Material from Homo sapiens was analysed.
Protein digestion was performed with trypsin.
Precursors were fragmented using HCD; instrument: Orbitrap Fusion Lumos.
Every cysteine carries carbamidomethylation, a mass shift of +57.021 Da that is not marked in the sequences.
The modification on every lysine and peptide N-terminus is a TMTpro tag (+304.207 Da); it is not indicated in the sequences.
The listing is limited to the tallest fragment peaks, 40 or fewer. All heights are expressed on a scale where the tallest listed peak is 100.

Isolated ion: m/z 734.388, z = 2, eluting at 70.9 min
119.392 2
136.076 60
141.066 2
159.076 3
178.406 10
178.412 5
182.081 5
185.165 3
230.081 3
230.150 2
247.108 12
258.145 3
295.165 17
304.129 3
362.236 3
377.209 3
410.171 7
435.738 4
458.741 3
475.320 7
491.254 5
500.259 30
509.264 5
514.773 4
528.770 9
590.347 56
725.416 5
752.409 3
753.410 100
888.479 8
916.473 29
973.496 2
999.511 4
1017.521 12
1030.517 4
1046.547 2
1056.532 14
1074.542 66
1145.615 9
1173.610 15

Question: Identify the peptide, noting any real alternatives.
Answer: GLDYYTGVIY
Assignment confidence: high, 99%

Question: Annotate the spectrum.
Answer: 136.08 [imm. Y] | 141.07 [int TG-H2O] | 159.08 [int TG] | 182.08 [y1] | 258.15 [int TGV] | 295.17 [y2] | 362.24 [b1] | 475.32 [b2] | 590.35 [b3] | 725.42 [a4] | 753.41 [b4] | 888.48 [a5] | 916.47 [b5] | 999.51 [b6-H2O] | 1017.52 [b6] | 1046.55 [a7] | 1056.53 [b7-H2O] | 1074.54 [b7] | 1145.62 [a8] | 1173.61 [b8]